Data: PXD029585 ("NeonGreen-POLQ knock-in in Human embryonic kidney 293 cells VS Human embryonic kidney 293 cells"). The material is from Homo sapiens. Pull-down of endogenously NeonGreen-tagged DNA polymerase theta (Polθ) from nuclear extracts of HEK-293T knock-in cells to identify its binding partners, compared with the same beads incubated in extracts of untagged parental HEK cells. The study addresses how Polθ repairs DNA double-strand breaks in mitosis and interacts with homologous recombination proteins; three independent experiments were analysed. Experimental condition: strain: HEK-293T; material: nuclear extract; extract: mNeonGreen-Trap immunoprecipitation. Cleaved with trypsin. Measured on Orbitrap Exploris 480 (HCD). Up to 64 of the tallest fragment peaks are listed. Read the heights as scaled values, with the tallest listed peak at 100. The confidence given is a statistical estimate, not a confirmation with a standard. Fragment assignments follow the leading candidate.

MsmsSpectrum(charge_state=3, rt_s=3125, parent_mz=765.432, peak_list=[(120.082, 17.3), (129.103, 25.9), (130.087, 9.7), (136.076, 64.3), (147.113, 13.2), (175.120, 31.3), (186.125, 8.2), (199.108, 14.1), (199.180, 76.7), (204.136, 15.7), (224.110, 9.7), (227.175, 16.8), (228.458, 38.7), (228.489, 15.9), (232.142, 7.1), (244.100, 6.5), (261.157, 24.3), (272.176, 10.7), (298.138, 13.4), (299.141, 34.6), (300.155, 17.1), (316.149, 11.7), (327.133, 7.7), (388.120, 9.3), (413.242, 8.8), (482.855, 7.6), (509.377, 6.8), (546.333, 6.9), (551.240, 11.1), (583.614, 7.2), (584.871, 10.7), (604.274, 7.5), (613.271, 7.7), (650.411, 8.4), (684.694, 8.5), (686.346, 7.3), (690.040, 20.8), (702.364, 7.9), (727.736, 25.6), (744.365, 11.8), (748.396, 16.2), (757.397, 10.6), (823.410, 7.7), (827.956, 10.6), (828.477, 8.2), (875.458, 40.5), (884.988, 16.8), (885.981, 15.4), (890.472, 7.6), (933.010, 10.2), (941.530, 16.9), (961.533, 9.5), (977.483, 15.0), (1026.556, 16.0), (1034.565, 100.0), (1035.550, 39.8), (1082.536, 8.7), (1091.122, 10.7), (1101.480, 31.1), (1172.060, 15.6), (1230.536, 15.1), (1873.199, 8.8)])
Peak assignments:
147.113 y(1)
204.136 y(2)
261.157 y(3)
584.871 y(12)++
827.956 y(16)++
884.988 y(17)++
941.530 y(18)++
1034.565 y(20)++
1091.122 y(21)++
727.736 y(21)+++
227.175 b(2)
413.242 b(4)
129.103 y(1)-H2O
130.087 y(1)-NH3
186.125 y(2)-H2O
933.010 y(18)-NH3++
199.180 a(2)
300.155 internal-IGE
Peptide candidates:
#1 IIGELNKENDRILVAQGGLGGK [0.90]
Elemental formula: C99H172N30O32
Matched intensity: 38%
Cleavages seen: 9 of 21
From protein: GTP-binding protein 10 (GTPBP10, A4D1E9)
Species: Homo sapiens
Order not fixed by the main ion series: G3-E4, K7-D10, R11-L19